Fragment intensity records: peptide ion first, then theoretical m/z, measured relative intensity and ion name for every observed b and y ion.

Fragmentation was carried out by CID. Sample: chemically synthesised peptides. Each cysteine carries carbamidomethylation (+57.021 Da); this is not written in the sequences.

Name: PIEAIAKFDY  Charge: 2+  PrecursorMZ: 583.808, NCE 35
182.081 = 11 y1
211.144 = 28 b2
297.108 = 11 y2
322.158 = 1 y5 2+
340.187 = 26 b3
411.224 = 41 b4
435.758 = 5 b8 2+
444.177 = 10 y3
478.740 = 5 y8 2+
493.271 = 83 b9 2+
524.308 = 31 b5
535.282 = 2 y9 2+
572.271 = 21 y4
595.345 = 13 b6
643.309 = 71 y5
723.440 = 11 b7
756.393 = 38 y6
827.430 = 40 y7
870.508 = 15 b8
956.472 = 100 y8
985.535 = 28 b9
1069.556 = 9 y9

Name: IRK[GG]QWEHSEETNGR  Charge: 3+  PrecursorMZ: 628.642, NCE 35
232.140 = 2 y2
270.192 = 2 b2
320.698 = 1 b4 2+
346.183 = 2 y3
396.678 = 1 y7 2+
413.738 = 2 b5 2+
447.231 = 17 y4
465.207 = 35 y8 2+
478.259 = 9 b6 2+
512.330 = 5 b3
529.729 = 6 y9 2+
546.789 = 86 b7 2+
576.274 = 32 y5
590.305 = 25 b8 2+
622.768 = 100 y10 2+
640.389 = 6 b4
654.826 = 14 b9 2+
686.797 = 1 y11 2+
705.316 = 34 y6
719.347 = 15 b10 2+
769.871 = 4 b11 2+
792.348 = 69 y7
807.866 = 7 y12 2+
826.468 = 14 b5
855.403 = 6 b13 2+
885.917 = 3 y13 2+
929.407 = 14 y8
955.511 = 25 b6
1058.450 = 2 y9
1092.570 = 1 b7
1244.529 = 1 y10

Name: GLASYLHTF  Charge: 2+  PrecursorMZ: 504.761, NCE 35
166.086 = 13 y1
171.113 = 24 b2
242.150 = 20 b3
259.142 = 1 y4 2+
267.134 = 9 y2
329.182 = 15 b4
340.674 = 9 y5 2+
384.190 = 2 y6 2+
404.193 = 29 y3
419.708 = 46 y7 2+
422.222 = 39 b8 2+
476.250 = 24 y8 2+
492.245 = 32 b5
517.277 = 56 y4
605.329 = 19 b6
680.340 = 39 y5
742.388 = 14 b7
767.372 = 70 y6
838.409 = 100 y7
843.436 = 22 b8

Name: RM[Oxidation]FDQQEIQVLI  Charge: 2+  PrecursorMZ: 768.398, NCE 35
245.186 = 2 y2
472.313 = 3 y4
532.745 = 4 b8 2+
566.239 = 2 b4
596.774 = 20 b9 2+
646.309 = 100 b10 2+
694.298 = 14 b5
702.851 = 71 b11 2+
822.356 = 2 b6
951.399 = 4 b7
1064.483 = 9 b8
1192.542 = 6 b9
1291.610 = 6 b10

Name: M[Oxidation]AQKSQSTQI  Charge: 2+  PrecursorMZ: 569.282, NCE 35
219.080 = 4 b2
260.160 = 10 y2
345.666 = 4 b6 2+
347.138 = 9 b3
361.208 = 7 y3
389.182 = 3 b7 2+
439.705 = 13 b8 2+
448.240 = 31 y4
460.246 = 5 y8 2+
475.233 = 13 b4
495.764 = 70 y9 2+
503.735 = 100 b9 2+
562.265 = 4 b5
576.299 = 1 y5
663.331 = 8 y6
690.324 = 33 b6
777.356 = 18 b7
791.426 = 12 y7
878.404 = 34 b8
919.484 = 9 y8
990.521 = 8 y9
1006.462 = 3 b9

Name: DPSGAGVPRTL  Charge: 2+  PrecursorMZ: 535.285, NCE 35
213.087 = 2 b2
300.119 = 5 b3
357.140 = 4 b4
389.251 = 2 y3
428.178 = 32 b5
429.246 = 8 y9 2+
469.738 = 16 b10 2+
477.772 = 5 y10 2+
485.199 = 10 b6
486.303 = 100 y4
584.267 = 58 b7
585.372 = 21 y5
642.393 = 49 y6
681.320 = 1 b8
713.430 = 12 y7
770.452 = 15 y8
837.421 = 2 b9
857.484 = 6 y9
938.469 = 1 b10

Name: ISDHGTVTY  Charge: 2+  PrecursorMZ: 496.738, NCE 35
182.081 = 67 y1
201.123 = 6 b2
283.129 = 75 y2
382.197 = 5 y3
406.201 = 23 b8 2+
453.209 = 5 b4
540.266 = 2 y5
611.278 = 15 b6
710.347 = 100 b7
792.352 = 5 y7
811.394 = 100 b8
879.384 = 7 y8

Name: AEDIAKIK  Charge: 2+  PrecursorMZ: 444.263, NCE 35
147.113 = 5 y1
201.087 = 34 b2
260.197 = 9 y2
286.710 = 5 y5 2+
314.669 = 2 b6 2+
316.114 = 32 b3
344.224 = 26 y6 2+
371.211 = 6 b7 2+
388.292 = 14 y3
408.745 = 21 y7 2+
429.198 = 14 b4
459.329 = 42 y4
500.235 = 7 b5
572.413 = 28 y5
628.330 = 3 b6
687.440 = 100 y6
741.414 = 16 b7
816.483 = 2 y7

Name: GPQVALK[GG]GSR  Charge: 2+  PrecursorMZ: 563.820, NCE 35
175.119 = 9 y1
262.151 = 10 y2
283.140 = 16 b3
319.172 = 76 y3
337.701 = 2 y5 2+
373.219 = 3 y6 2+
382.208 = 25 b4
404.737 = 5 b7 2+
422.754 = 18 y7 2+
433.248 = 6 b8 2+
453.246 = 33 b5
476.764 = 8 b9 2+
486.783 = 9 y8 2+
535.309 = 73 y9 2+
674.394 = 73 y5
745.432 = 100 y6
808.468 = 72 b7
844.500 = 58 y7
865.489 = 10 b8
952.521 = 11 b9
972.559 = 9 y8

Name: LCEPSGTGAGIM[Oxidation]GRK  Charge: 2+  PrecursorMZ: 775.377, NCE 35
274.122 = 11 b2
403.165 = 16 b3
507.271 = 11 y4
574.298 = 100 y12 2+
620.355 = 5 y5
638.819 = 26 y13 2+
644.271 = 5 b6
677.376 = 21 y6
702.324 = 5 b14 2+
718.835 = 26 y14 2+
745.319 = 16 b7
748.413 = 21 y7
805.435 = 26 y8
906.483 = 11 y9
963.504 = 16 y10
1043.483 = 5 b11
1050.536 = 5 y11
1147.589 = 79 y12
1276.631 = 16 y13

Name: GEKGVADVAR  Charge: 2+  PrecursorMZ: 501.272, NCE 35
175.119 = 7 y1
187.071 = 5 b2
246.156 = 3 y2
315.166 = 4 b3
315.682 = 1 y6 2+
345.224 = 31 y3
372.188 = 7 b4
378.698 = 1 b8 2+
408.240 = 90 y8 2+
414.217 = 2 b9 2+
460.251 = 13 y4
471.256 = 31 b5
472.762 = 8 y9 2+
531.289 = 50 y5
542.293 = 5 b6
630.357 = 18 y6
657.320 = 17 b7
687.378 = 100 y7
756.389 = 2 b8
815.473 = 6 y8
827.426 = 4 b9